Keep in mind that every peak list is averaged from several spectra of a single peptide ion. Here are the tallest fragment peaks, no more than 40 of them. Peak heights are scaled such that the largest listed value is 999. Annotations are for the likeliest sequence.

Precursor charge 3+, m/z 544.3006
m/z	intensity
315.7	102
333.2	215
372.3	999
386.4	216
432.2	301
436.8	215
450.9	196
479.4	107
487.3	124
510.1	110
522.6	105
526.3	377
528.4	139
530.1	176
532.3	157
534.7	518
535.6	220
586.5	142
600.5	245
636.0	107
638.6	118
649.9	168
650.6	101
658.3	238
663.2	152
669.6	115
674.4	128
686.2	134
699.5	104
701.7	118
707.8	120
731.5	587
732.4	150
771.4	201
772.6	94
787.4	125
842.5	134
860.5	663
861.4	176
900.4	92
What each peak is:
* 333.2 = y3
* 386.4 = b6++
* 432.2 = y4
* 450.9 = b7++
* 479.4 = b8++
* 487.3 = y9++
* 534.7 = b9-H2O++ or y10-H2O++
* 600.5 = b10++
* 649.9 = b11++
* 658.3 = b5
* 674.4 = y6
* 686.2 = y12++
* 699.5 = b12++
* 731.5 = y7
* 732.4 = y7 isotope
* 771.4 = b6
* 772.6 = b6 isotope
* 860.5 = y8
* 861.4 = y8 isotope
* 900.4 = b7
Plausible peptides:
#1 FIHM[Oxidation]IIEGELVVSK: 0.99
Theoretical neutral mass: 1629.8800 Da | Bonds covered: 8 of 13 | Protein: DNA topoisomerase 2 (top2, P08096) | Organism: Schizosaccharomyces pombe

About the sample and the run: The sample analysed here came from Schizosaccharomyces pombe. Precursors were fragmented using CID. Expect fragment mass errors of up to 0.5 m/z.